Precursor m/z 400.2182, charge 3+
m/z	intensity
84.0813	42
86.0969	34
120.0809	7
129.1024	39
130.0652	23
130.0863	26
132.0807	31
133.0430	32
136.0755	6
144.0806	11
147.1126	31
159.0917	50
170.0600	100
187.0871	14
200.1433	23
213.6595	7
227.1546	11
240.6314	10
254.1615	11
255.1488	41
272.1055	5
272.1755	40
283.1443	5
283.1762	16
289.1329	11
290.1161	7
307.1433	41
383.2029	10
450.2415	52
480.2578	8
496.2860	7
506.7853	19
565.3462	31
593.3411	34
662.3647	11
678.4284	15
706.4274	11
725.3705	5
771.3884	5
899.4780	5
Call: WLPREPIC[Carbamidomethyl]K, 0.99
Elemental formula: C55H87N15O13S; Mass error: -0.1 ppm; Explained intensity: 55%; Bond coverage: 4 of 8; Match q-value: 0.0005; Measured neutral mass: 1197.633 Da; Stretches of unproven order: P3-I7
What each peak is:
84.0813	42	Imm-K-NH3
86.0969	34	Imm-L/I
120.0809	7	?
129.1024	39	y1-H2O
130.0652	23	?
130.0863	26	y1-NH3
132.0807	31	?
133.0430	32	Imm-C(cam)
136.0755	6	?
144.0806	11	?
147.1126	31	y1
159.0917	50	Imm-W
170.0600	100	?
187.0871	14	?
200.1433	23	?
213.6595	7	?
227.1546	11	?
240.6314	10	?
254.1615	11	?
255.1488	41	?
272.1055	5	?
272.1755	40	a2
283.1443	5	?
283.1762	16	?
289.1329	11	y2-H2O
290.1161	7	y2-NH3
307.1433	41	y2
383.2029	10	PRE internal
450.2415	52	y7++
480.2578	8	PREP internal
496.2860	7	LPRE internal
506.7853	19	y8++
565.3462	31	?
593.3411	34	PREPI internal
662.3647	11	?
678.4284	15	?
706.4274	11	?
725.3705	5	?
771.3884	5	?
899.4780	5	y7

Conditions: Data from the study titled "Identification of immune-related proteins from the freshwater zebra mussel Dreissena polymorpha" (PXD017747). The biological source of the sample is Dreissena polymorpha. For digestion, trypsin was used. Recorded on Q Exactive HF.